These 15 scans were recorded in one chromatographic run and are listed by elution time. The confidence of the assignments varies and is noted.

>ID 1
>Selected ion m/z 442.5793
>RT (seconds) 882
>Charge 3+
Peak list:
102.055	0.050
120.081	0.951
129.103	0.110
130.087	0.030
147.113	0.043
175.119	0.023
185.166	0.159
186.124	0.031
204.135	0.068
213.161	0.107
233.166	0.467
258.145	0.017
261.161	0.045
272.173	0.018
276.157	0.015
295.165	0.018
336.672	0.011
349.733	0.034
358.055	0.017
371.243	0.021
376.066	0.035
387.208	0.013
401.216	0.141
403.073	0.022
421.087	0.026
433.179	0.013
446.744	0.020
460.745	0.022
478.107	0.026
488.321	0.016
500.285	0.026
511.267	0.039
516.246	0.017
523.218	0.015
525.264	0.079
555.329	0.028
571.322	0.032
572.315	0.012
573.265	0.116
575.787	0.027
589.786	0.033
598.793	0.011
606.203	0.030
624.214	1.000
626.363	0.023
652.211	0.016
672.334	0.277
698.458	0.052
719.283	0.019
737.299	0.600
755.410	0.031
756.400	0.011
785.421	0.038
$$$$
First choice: ARVVEAEAEVPR
Match probability: 90%
Other candidates: none found
Mods: none | Calculated mass: 1324.7099 Da | Precursor mass error: +4.6 ppm | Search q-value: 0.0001
Identified fragments: 175.119 -> y1, 272.173 -> y2, 371.243 -> y3, 186.124 -> y3 2+, 500.285 -> y4, 571.322 -> y5, 555.329 -> b5, 626.363 -> b6, 755.410 -> b7, 102.055 -> E immonium

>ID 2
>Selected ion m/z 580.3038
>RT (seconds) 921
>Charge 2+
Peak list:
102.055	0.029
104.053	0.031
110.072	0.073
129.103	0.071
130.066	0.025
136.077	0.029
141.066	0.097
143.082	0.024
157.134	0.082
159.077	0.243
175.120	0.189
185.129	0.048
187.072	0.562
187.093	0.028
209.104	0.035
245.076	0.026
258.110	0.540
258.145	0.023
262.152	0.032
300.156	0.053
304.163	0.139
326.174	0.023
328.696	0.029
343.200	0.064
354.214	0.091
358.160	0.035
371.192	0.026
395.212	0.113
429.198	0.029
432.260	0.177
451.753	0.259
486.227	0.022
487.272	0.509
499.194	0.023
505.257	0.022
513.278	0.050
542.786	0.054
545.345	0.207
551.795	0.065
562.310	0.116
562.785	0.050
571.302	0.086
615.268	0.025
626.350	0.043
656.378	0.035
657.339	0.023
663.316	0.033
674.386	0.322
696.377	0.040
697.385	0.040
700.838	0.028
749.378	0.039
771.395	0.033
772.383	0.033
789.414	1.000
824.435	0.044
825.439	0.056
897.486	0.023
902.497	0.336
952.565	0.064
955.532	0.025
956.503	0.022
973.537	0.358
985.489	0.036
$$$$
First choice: GEALDEIKER
Match probability: 99%
Other candidates: none found
Mods: none | Calculated mass: 1158.5881 Da | Precursor mass error: +4.3 ppm | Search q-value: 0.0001 | Source protein: ATP-dependent helicase/nuclease subunit A (addA, A0A1M6H9V7) | Protein positions: 298-307
Identified fragments: 175.120 -> y1, 304.163 -> y2, 432.260 -> y3, 545.345 -> y4, 674.386 -> y5, 789.414 -> y6, 395.212 -> y6 2+, 902.497 -> y7, 451.753 -> y7 2+, 973.537 -> y8, 487.272 -> y8 2+, 551.795 -> y9 2+, 187.072 -> b2, 258.110 -> b3, 371.192 -> b4, 486.227 -> b5, 615.268 -> b6, 985.489 -> b9, 656.378 -> y5-H2O, 328.696 -> y5-H2O 2+, 772.383 -> y6-NH3, 955.532 -> y8-H2O, 956.503 -> y8-NH3, 542.786 -> y9-H2O 2+, 159.077 -> a2, 343.200 -> a4, 571.302 -> prec-H2O 2+, 157.134 -> int. AL-CO, 185.129 -> int. AL, 245.076 -> int. DE, 258.145 -> int. KE, 300.156 -> int. ALD, 358.160 -> int. LDE, 429.198 -> int. EALD, 102.055 -> E immonium

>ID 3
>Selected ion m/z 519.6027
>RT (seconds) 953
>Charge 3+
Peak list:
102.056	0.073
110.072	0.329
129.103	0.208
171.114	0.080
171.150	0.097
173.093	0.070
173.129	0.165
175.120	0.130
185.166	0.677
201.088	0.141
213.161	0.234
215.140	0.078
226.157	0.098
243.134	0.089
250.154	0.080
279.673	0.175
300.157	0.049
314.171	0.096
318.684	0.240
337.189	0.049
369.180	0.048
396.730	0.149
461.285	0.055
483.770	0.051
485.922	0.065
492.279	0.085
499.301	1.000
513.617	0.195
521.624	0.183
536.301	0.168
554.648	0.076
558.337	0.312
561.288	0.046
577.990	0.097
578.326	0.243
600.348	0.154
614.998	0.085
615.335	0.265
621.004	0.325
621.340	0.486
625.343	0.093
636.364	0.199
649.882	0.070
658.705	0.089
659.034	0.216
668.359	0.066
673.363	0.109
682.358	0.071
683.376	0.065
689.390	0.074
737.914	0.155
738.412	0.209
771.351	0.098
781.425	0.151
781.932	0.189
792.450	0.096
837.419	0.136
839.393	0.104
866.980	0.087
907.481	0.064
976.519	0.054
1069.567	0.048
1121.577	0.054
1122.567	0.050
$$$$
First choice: TPQDTVEIDPTGKR
Match probability: 90%
Other candidates: none found
Mods: none | Calculated mass: 1555.7842 Da | Precursor mass error: +1.3 ppm | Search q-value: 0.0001 | Source protein: YlxR domain-containing protein (SAMN02745219_00305, A0A1M6B4R7) | Protein positions: 38-51
Identified fragments: 175.120 -> y1, 461.285 -> y4, 558.337 -> y5, 279.673 -> y5 2+, 673.363 -> y6, 337.189 -> y6 2+, 485.922 -> y13 3+, 771.351 -> b7, 171.114 -> a2, 102.056 -> E immonium
Probable second peptide in the scan: VLEAVSPKKDVDGVHPINR/4 at m/z 519.04, with 213.161 -> b2, 499.301 -> y4, 636.364 -> y5, 792.450 -> y7, 907.481 -> y8, 1121.577 -> y10

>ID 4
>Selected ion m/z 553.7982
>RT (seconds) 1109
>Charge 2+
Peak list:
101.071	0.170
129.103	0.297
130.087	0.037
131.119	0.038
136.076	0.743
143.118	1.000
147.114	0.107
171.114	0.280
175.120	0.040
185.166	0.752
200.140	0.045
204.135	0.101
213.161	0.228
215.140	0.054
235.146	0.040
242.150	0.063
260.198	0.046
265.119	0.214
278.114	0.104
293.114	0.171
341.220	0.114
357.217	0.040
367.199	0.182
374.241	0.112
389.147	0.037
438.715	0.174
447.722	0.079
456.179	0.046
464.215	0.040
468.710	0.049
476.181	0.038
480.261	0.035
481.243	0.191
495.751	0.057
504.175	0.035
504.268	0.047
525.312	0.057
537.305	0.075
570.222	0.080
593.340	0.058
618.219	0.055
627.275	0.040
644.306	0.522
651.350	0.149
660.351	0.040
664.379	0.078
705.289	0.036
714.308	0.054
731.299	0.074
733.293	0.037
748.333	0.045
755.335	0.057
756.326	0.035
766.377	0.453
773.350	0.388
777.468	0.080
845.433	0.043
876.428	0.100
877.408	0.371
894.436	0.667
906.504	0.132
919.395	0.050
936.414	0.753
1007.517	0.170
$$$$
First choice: VLQDNYNLK
Match probability: 99%
Other candidates: none found
Mods: none | Calculated mass: 1105.5768 Da | Precursor mass error: +4.6 ppm | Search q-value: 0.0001
Identified fragments: 147.114 -> y1, 260.198 -> y2, 374.241 -> y3, 537.305 -> y4, 651.350 -> y5, 766.377 -> y6, 894.436 -> y7, 447.722 -> y7 2+, 1007.517 -> y8, 504.268 -> y8 2+, 213.161 -> b2, 341.220 -> b3, 129.103 -> y1-H2O, 130.087 -> y1-NH3, 357.217 -> y3-NH3, 876.428 -> y7-H2O, 877.408 -> y7-NH3, 438.715 -> y7-H2O 2+, 495.751 -> y8-NH3 2+, 185.166 -> a2, 242.150 -> int. LQ, 278.114 -> int. NY, 101.071 -> Q immonium, 136.076 -> Y immonium

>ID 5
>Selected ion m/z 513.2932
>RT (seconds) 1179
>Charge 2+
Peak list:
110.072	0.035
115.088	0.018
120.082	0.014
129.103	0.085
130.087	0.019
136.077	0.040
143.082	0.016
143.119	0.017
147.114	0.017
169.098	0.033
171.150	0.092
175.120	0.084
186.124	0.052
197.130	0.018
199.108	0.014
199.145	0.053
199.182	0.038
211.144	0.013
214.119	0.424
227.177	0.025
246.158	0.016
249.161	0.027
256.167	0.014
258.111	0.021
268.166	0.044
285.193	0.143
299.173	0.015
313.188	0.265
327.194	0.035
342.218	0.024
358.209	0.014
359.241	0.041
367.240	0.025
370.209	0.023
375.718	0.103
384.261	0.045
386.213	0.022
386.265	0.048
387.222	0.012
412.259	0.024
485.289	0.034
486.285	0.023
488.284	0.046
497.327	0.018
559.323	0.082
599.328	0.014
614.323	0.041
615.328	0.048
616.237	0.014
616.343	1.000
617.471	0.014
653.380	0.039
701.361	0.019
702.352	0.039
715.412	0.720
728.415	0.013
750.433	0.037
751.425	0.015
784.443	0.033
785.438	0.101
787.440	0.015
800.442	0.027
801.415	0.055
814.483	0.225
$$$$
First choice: AAVGIEVPNR
Match probability: 90%
Other candidates: none found
Mods: none | Calculated mass: 1024.5665 Da | Precursor mass error: +5.2 ppm | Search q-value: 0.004
Identified fragments: 175.120 -> y1, 386.213 -> y3, 485.289 -> y4, 614.323 -> y5, 784.443 -> y7, 143.082 -> b2, 299.173 -> b4, 412.259 -> b5, 115.088 -> a2, 384.261 -> a5

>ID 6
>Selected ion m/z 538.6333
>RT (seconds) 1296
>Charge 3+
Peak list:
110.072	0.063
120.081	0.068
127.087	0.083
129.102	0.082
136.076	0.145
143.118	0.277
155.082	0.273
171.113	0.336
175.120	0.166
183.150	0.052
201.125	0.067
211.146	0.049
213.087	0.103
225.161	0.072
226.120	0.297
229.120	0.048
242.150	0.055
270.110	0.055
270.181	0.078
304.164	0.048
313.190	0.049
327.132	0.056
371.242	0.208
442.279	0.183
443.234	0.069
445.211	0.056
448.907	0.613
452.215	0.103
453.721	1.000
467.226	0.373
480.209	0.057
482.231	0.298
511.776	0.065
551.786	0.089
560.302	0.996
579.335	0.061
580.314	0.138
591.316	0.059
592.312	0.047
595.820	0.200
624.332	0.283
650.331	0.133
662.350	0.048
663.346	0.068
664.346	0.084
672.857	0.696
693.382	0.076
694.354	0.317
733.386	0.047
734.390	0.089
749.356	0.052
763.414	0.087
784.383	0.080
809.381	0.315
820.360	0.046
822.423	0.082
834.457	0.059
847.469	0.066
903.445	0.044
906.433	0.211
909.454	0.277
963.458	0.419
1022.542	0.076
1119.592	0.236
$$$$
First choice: GLVPGAPLSENHAPVR
Match probability: 99%
Other candidates: none found
Mods: none | Calculated mass: 1612.8685 Da | Precursor mass error: +5.9 ppm | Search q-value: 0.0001 | Source protein: Glutamine synthetase (SAMN02745219_02631, A0A1M6JK57) | Protein positions: 360-375
Identified fragments: 175.120 -> y1, 371.242 -> y3, 442.279 -> y4, 579.335 -> y5, 693.382 -> y6, 822.423 -> y7, 909.454 -> y8, 1022.542 -> y9, 511.776 -> y9 2+, 1119.592 -> y10, 560.302 -> y10 2+, 595.820 -> y11 2+, 624.332 -> y12 2+, 672.857 -> y13 2+, 448.907 -> y13 3+, 171.113 -> b2, 270.181 -> b3, 551.786 -> y10-NH3 2+, 664.346 -> y13-NH3 2+, 143.118 -> a2, 127.087 -> int. PG-CO, 155.082 -> int. PG, 183.150 -> int. PL-CO, 201.125 -> int. LS, 211.146 -> int. PL, 226.120 -> int. PGA, 110.072 -> H immonium

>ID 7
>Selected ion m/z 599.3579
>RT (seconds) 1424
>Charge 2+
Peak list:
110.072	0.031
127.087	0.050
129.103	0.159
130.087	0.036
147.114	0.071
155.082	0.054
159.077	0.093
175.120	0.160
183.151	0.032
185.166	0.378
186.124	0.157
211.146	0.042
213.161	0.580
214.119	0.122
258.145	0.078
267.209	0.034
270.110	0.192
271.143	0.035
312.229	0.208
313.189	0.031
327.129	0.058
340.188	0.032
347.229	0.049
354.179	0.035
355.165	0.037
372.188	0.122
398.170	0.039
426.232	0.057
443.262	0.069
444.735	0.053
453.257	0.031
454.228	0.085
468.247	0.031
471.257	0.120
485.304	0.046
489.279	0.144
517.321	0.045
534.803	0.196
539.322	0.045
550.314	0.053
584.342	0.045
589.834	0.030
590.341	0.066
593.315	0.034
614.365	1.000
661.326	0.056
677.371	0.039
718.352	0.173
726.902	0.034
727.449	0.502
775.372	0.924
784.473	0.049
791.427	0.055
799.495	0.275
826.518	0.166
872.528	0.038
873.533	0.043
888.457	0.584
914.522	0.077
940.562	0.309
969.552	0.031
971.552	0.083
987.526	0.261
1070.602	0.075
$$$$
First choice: TGVNVLPATVAR
Match probability: 90%
Other candidates: none found
Mods: none | Calculated mass: 1196.6877 Da | Precursor mass error: +11.3 ppm | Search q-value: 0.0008 | Source protein: 4-hydroxy-tetrahydrodipicolinate synthase (dapA, A0A1M6B6J5) | Protein positions: 142-153
Identified fragments: 175.120 -> y1, 614.365 -> y6, 727.449 -> y7, 826.518 -> y8, 940.562 -> y9, 159.077 -> b2, 258.145 -> b3, 372.188 -> b4, 471.257 -> b5, 584.342 -> b6, 354.179 -> b4-H2O, 355.165 -> b4-NH3, 454.228 -> b5-NH3, 443.262 -> a5, 271.143 -> int. GVN, 313.189 -> int. VNV
Probable second peptide in the scan: VLVIGGGDGGSIR/2 at m/z 600.34, with 213.161 -> b2, 312.229 -> b3, 489.279 -> y5, 661.326 -> y7, 718.352 -> y8, 775.372 -> y9, 888.457 -> y10, 987.526 -> y11

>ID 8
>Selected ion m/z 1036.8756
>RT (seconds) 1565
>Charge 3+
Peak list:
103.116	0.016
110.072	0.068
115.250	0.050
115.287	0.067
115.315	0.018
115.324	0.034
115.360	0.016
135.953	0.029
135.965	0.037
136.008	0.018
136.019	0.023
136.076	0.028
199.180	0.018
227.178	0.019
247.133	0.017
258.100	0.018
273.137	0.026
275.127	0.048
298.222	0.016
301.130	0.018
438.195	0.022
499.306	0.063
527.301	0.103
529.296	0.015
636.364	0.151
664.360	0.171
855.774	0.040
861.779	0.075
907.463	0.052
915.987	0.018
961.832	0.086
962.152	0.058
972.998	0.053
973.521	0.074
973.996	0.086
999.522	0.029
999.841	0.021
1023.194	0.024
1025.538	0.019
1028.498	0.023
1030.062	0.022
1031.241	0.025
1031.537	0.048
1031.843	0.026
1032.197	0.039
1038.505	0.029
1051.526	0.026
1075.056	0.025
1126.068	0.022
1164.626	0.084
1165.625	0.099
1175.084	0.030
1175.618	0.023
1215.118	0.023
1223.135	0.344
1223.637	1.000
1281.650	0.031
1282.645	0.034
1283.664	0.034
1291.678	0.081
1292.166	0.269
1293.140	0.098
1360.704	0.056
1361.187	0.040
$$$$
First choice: LLYHHPVTGQVVAREEDIPFYQNQVR
Match probability: 60%
Other candidates: none found
Identified fragments: 1051.526 -> y8, 1164.626 -> y9, 1223.135 -> y21 2+, 1291.678 -> y22 2+, 227.178 -> b2, 527.301 -> b4, 664.360 -> b5, 972.998 -> b17 2+, 1165.625 -> y20-H2O 2+, 1282.645 -> y22-H2O 2+, 199.180 -> a2, 499.306 -> a4, 636.364 -> a5, 110.072 -> H immonium, 136.076 -> Y immonium

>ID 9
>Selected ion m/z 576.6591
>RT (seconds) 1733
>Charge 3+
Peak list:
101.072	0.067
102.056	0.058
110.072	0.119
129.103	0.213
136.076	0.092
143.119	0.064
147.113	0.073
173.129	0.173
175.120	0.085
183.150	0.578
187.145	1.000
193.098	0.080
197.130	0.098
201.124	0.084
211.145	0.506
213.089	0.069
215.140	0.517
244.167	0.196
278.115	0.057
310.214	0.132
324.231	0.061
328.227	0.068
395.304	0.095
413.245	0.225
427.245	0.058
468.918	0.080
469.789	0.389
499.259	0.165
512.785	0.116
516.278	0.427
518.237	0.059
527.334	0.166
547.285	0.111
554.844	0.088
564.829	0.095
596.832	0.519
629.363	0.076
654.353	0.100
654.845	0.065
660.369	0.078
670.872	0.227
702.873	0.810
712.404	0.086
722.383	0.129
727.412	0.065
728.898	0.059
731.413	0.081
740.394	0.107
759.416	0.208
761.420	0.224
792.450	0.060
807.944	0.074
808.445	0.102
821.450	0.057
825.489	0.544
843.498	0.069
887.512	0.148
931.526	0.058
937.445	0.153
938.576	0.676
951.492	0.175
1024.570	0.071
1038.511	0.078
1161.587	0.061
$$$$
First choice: LPLPDPAHGVVQM[Oxidation]LPK
Match probability: 99%
Other candidates: none found
Mods: oxidation on M13 | Calculated mass: 1726.9440 Da | Precursor mass error: +6.6 ppm | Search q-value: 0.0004 | Source protein: Thiosulfate reductase / polysulfide reductase chain A (SAMN02745219_00144, A0A1M6AHT1) | Protein positions: 361-376
Identified fragments: 147.113 -> y1, 244.167 -> y2, 731.413 -> y6, 887.512 -> y8, 1024.570 -> y9, 512.785 -> y9 2+, 596.832 -> y11 2+, 654.353 -> y12 2+, 702.873 -> y13 2+, 468.918 -> y13 3+, 759.416 -> y14 2+, 807.944 -> y15 2+, 211.145 -> b2, 324.231 -> b3, 129.103 -> y1-H2O, 564.829 -> y11-CH4SO 2+, 670.872 -> y13-CH4SO 2+, 727.412 -> y14-CH4SO 2+, 183.150 -> a2, 518.237 -> int. PDPAH, 101.072 -> Q immonium, 110.072 -> H immonium, 808.445 -> y15 2+ iso1

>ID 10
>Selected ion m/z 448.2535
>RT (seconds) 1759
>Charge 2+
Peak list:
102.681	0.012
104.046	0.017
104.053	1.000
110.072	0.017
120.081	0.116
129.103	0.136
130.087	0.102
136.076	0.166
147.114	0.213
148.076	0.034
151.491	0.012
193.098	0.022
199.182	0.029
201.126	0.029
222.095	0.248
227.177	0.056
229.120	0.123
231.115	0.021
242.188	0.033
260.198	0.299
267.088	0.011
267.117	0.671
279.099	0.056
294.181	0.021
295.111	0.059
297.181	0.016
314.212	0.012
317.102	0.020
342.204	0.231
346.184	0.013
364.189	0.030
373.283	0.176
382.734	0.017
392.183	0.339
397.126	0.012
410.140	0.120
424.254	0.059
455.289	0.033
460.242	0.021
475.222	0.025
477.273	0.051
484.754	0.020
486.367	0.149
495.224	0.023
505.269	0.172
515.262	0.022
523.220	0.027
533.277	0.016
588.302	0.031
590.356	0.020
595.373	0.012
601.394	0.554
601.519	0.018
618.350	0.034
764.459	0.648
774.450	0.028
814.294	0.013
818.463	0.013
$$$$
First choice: MYDIILK
Match probability: 99%
Other candidates: none found
Mods: none | Calculated mass: 894.4885 Da | Precursor mass error: +4.4 ppm | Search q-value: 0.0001
Identified fragments: 147.114 -> y1, 260.198 -> y2, 373.283 -> y3, 486.367 -> y4, 601.394 -> y5, 764.459 -> y6, 382.734 -> y6 2+, 295.111 -> b2, 410.140 -> b3, 523.220 -> b4, 129.103 -> y1-H2O, 130.087 -> y1-NH3, 242.188 -> y2-H2O, 267.117 -> a2, 199.182 -> int. II-CO, 201.126 -> int. DI-CO, 227.177 -> int. II, 229.120 -> int. DI, 279.099 -> int. YD, 342.204 -> int. DII, 392.183 -> int. YDI, 455.289 -> int. DIIL, 505.269 -> int. YDII, 104.053 -> M immonium, 136.076 -> Y immonium

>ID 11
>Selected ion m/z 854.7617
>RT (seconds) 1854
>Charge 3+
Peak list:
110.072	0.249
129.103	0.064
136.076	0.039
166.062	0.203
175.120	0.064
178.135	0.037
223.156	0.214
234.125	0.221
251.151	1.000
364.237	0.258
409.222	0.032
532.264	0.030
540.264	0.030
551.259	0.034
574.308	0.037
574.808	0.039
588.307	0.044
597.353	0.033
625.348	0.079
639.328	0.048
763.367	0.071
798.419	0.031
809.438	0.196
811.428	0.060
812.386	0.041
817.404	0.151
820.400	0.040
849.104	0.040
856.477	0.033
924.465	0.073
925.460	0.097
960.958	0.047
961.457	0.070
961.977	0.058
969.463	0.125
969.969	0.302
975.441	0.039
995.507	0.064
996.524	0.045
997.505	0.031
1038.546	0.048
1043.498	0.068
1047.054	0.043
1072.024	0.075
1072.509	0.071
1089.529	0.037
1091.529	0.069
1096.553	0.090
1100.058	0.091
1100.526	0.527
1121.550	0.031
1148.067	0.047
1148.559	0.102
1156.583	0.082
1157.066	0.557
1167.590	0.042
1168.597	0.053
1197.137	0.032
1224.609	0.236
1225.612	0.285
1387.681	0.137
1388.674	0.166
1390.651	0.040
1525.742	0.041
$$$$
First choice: LHIGGFPTTNHYGATADGIVMAYR
Match probability: 99%
Other candidates: none found
Mods: none | Calculated mass: 2561.2485 Da | Precursor mass error: +5.7 ppm | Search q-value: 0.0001
Identified fragments: 175.120 -> y1, 409.222 -> y3, 540.264 -> y4, 639.328 -> y5, 809.438 -> y7, 924.465 -> y8, 995.507 -> y9, 1096.553 -> y10, 1167.590 -> y11, 1224.609 -> y12, 1387.681 -> y13, 969.463 -> y18 2+, 251.151 -> b2, 364.237 -> b3, 625.348 -> b6, 1038.546 -> b10, 588.307 -> b11 2+, 960.958 -> y18-NH3 2+, 223.156 -> a2, 597.353 -> a6, 551.259 -> int. PTTNH, 110.072 -> H immonium, 136.076 -> Y immonium, 961.457 -> y18-NH3 2+ iso1, 1168.597 -> y11 iso1, 1225.612 -> y12 iso1, 1388.674 -> y13 iso1

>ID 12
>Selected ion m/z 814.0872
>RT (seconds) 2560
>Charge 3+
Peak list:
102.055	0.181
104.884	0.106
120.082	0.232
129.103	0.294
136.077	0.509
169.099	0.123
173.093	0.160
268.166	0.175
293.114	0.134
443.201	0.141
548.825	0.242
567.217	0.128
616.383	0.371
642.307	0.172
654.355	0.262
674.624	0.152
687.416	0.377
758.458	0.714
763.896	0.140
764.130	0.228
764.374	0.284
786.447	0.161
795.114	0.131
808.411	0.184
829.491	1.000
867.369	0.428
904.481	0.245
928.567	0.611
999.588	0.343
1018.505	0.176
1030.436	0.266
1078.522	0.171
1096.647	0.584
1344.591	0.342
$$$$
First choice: MGHPESEVYLSNPAVAAASAILGR
Match probability: 90%
Other candidates: none found
Mods: none | Calculated mass: 2439.2216 Da | Precursor mass error: +7.4 ppm | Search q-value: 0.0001
Identified fragments: 616.383 -> y6, 687.416 -> y7, 758.458 -> y8, 829.491 -> y9, 928.567 -> y10, 999.588 -> y11, 1096.647 -> y12, 548.825 -> y12 2+, 867.369 -> b8, 1030.436 -> b9, 1344.591 -> b12, 808.411 -> prec-NH3 3+, 169.099 -> int. PA, 268.166 -> int. PAV, 102.055 -> E immonium, 136.077 -> Y immonium

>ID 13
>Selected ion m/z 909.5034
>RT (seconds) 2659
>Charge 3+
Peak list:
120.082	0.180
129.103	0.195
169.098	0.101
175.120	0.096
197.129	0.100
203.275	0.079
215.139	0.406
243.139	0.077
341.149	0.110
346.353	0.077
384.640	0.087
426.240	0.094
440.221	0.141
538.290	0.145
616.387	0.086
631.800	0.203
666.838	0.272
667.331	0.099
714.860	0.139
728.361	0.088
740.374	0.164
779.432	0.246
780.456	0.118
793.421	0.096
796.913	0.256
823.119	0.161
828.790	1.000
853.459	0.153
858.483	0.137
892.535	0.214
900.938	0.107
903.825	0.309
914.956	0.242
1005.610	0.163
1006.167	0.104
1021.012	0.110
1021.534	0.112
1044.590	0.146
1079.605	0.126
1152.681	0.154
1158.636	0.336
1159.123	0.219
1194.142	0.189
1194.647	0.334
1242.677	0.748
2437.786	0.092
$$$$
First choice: ELPAGTVDRLHQEQFLIYQVLTR
Match probability: 90%
Other candidates: none found
Mods: none | Calculated mass: 2725.4551 Da | Precursor mass error: +12.2 ppm | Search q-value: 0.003 | Source protein: DNA helicase/exodeoxyribonuclease V, subunit B (SAMN02745219_01957, A0A1M6HA41) | Protein positions: 634-656
Identified fragments: 175.120 -> y1, 616.387 -> y5, 779.432 -> y6, 892.535 -> y7, 1005.610 -> y8, 1152.681 -> y9, 1079.605 -> y17 2+, 1158.636 -> y19 2+, 1194.142 -> y20 2+, 1242.677 -> y21 2+, 828.790 -> y21 3+, 243.139 -> b2, 1021.534 -> y16-NH3 2+, 714.860 -> b13-H2O 2+, 215.139 -> a2, 903.825 -> prec-NH3 3+, 169.098 -> int. PA, 426.240 -> int. PAGTV, 120.082 -> F immonium, 1194.647 -> y20 2+ iso1

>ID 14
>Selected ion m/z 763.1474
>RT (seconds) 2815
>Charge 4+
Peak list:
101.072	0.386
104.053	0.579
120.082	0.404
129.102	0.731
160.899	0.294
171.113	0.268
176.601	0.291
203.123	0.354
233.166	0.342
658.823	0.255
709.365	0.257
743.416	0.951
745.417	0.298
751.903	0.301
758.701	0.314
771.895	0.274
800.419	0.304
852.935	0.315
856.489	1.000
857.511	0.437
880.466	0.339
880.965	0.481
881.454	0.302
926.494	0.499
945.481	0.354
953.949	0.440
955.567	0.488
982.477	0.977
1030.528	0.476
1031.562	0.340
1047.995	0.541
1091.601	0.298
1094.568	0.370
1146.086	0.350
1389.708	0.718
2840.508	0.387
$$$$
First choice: M[Oxidation]TKPLVGIVMGSDSDLPVMKEAVDMLEK
Match probability: 90%
Other candidates: none found
Mods: oxidation on M1 | Calculated mass: 3048.5255 Da | Precursor mass error: +11.5 ppm | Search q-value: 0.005 | Source protein: N5-carboxyaminoimidazole ribonucleotide mutase (purE, A0A1M6IVV6) | Protein positions: 1-28
Identified fragments: 1389.708 -> y12, 751.903 -> y13 2+, 852.935 -> y15 2+, 953.949 -> y17 2+, 982.477 -> y18 2+, 1047.995 -> y19 2+, 743.416 -> b7, 856.489 -> b8, 955.567 -> b9, 129.102 -> y1-H2O, 800.419 -> y14-H2O 2+, 171.113 -> int. GI, 104.053 -> M immonium

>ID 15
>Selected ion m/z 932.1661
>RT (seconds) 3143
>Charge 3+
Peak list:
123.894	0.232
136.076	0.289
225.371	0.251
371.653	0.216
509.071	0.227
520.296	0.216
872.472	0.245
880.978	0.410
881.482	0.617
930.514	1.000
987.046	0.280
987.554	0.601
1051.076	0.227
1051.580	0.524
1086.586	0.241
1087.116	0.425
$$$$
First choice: DIAHPINSSARAIIETAVLQAYEQAI
Match probability: 60%
Other candidates: none found
Identified fragments: 880.978 -> b17 2+, 930.514 -> b18 2+, 987.046 -> b19 2+, 1051.076 -> b20 2+, 1086.586 -> b21 2+, 872.472 -> b17-NH3 2+, 136.076 -> Y immonium, 881.482 -> b17 2+ iso1, 987.554 -> b19 2+ iso1, 1051.580 -> b20 2+ iso1

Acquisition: The sample material stems from Desulfofundulus sp. TPOSR. Sample details: strain: TPOSR (DSM 110707); genome: GCF_011393055.1; material: cells; treatment: lactate (20 mM) as electron donor; time: mid-exponential phase. Proteins were subjected to digestion with trypsin. Instrument: Orbitrap Exploris 480, HCD.